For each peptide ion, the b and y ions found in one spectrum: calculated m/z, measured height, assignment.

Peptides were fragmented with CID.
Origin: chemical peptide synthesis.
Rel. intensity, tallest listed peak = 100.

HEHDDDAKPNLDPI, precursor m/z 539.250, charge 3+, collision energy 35
(202.587 1) [b3++] (229.155 16) [y2] (260.101 1) [b4++]
(267.109 1) [b2] (317.614 1) [b5++] (344.182 1) [y3]
(375.128 1) [b6++] (398.732 1) [y7++] (404.168 1) [b3]
(410.646 1) [b7++] (434.250 1) [y8++] (457.266 2) [y4]
(474.694 2) [b8++] (491.764 1) [y9++] (519.195 2) [b4]
(523.220 1) [b9++] (549.277 1) [y10++] (571.309 1) [y5]
(580.242 1) [b10++] (606.791 1) [y11++] (634.222 1) [b5]
(636.784 6) [b11++] (668.361 1) [y6] (675.320 1) [y12++]
(694.297 100) [b12++] (739.842 1) [y13++] (742.824 11) [b13++]
(749.249 1) [b6] (796.456 1) [y7] (820.286 1) [b7]
(867.493 1) [y8] (948.381 1) [b8] (982.520 1) [y9]
(1045.433 1) [b9] (1097.547 1) [y10] (1212.574 1) [y11]

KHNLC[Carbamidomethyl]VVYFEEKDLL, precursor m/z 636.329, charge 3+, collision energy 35
(190.606 1) [b3++] (245.186 1) [y2] (247.148 1) [b4++]
(266.161 1) [b2] (309.179 1) [y5++] (327.163 1) [b5++]
(360.213 1) [y3] (373.700 1) [y6++] (376.697 3) [b6++]
(380.204 1) [b3] (426.231 9) [b7++] (447.234 4) [y7++]
(488.308 2) [y4] (507.763 17) [b8++] (528.766 6) [y8++]
(578.300 2) [y9++] (581.297 14) [b9++] (617.350 6) [y5]
(627.834 4) [y10++] (645.819 5) [b10++] (653.319 1) [b5]
(707.850 1) [y11++] (710.340 5) [b11++] (746.393 7) [y6]
(752.387 3) [b6] (764.392 1) [y12++] (774.387 4) [b12++]
(821.413 1) [y13++] (831.901 40) [b13++] (851.456 6) [b7]
(888.443 100) [b14++] (889.943 13) [y14++] (893.461 9) [y7]
(1014.519 2) [b8] (1056.525 7) [y8] (1155.593 1) [y9]
(1161.587 1) [b9] (1254.662 1) [y10] (1290.630 1) [b10]
(1419.673 1) [b11]

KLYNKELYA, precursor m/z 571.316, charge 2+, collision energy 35
(242.186 7) [b2] (253.118 30) [y2] (260.150 1) [b4++]
(312.174 1) [y5++] (324.197 1) [b5++] (366.202 2) [y3]
(369.195 1) [y6++] (405.250 14) [b3] (445.261 9) [b7++]
(450.727 1) [y7++] (495.245 7) [y4] (507.269 1) [y8++]
(519.293 13) [b4] (526.792 100) [b8++] (623.340 6) [y5]
(647.388 12) [b5] (737.383 11) [y6] (776.430 10) [b6]
(889.514 44) [b7] (900.446 41) [y7] (1013.530 33) [y8]
(1052.578 1) [b8]

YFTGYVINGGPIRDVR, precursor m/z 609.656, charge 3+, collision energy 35
(175.119 1) [y1] (195.111 1) [y3++] (273.161 1) [y4++]
(274.187 18) [y2] (311.139 13) [b2] (378.230 2) [y6++]
(389.214 1) [y3] (412.187 4) [b3] (435.251 1) [y8++]
(469.208 1) [b4] (492.273 4) [y9++] (545.315 3) [y4]
(548.815 14) [y10++] (598.349 24) [y11++] (632.271 3) [b5]
(658.399 1) [y5] (679.881 13) [y12++] (708.391 26) [y13++]
(719.878 3) [b13++] (731.340 3) [b6] (755.452 2) [y6]
(758.915 100) [y14++] (777.391 12) [b14++] (812.474 4) [y7]
(826.925 24) [b15++] (832.449 7) [y15++] (844.424 1) [b7]
(958.467 1) [b8] (983.538 1) [y9] (1015.488 1) [b9]
(1072.510 1) [b10] (1096.622 1) [y10]

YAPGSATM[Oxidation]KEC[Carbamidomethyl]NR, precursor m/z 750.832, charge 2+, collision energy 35
(235.108 1) [b2] (289.162 1) [y2] (389.182 1) [b4]
(427.186 1) [y6++] (449.193 2) [y3] (476.214 1) [b5]
(477.710 1) [y7++] (578.235 5) [y4] (585.255 1) [y10++]
(633.782 100) [y11++] (663.776 1) [b12++] (669.300 2) [y12++]
(706.330 2) [y5] (853.365 2) [y6] (923.429 2) [b9]
(954.413 3) [y7] (1025.450 2) [y8] (1052.472 1) [b10]
(1112.482 2) [y9] (1169.504 1) [y10] (1212.502 1) [b11]
(1266.557 2) [y11] (1326.545 1) [b12]

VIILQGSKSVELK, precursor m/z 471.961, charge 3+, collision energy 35
(147.113 1) [y1] (195.123 1) [y3++] (213.160 9) [b2]
(260.197 2) [y2] (288.174 1) [y5++] (326.244 2) [b3]
(352.221 1) [y6++] (389.239 1) [y3] (395.737 1) [y7++]
(420.271 1) [b8++] (424.248 1) [y8++] (439.328 1) [b4]
(463.787 1) [b9++] (488.277 1) [y9++] (488.308 1) [y4]
(513.321 1) [b10++] (544.819 4) [y10++] (567.386 1) [b5]
(575.340 1) [y5] (601.361 100) [y11++] (624.408 1) [b6]
(634.385 1) [b12++] (657.903 5) [y12++] (703.435 1) [y6]
(711.440 1) [b7] (790.467 1) [y7] (839.535 1) [b8]
(847.488 1) [y8] (926.567 1) [b9] (975.547 1) [y9]
(1025.635 1) [b10] (1154.678 1) [b11]

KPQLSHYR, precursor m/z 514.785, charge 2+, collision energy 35
(175.119 27) [y1] (226.155 22) [b2] (234.152 4) [b4++]
(338.182 11) [y2] (346.198 4) [b6++] (354.214 7) [b3]
(402.212 17) [y6++] (450.738 100) [y7++] (467.298 11) [b4]
(475.241 20) [y3] (554.330 4) [b5] (562.273 24) [y4]
(675.357 39) [y5] (691.389 2) [b6] (803.416 38) [y6]
(854.452 9) [b7] (900.469 63) [y7]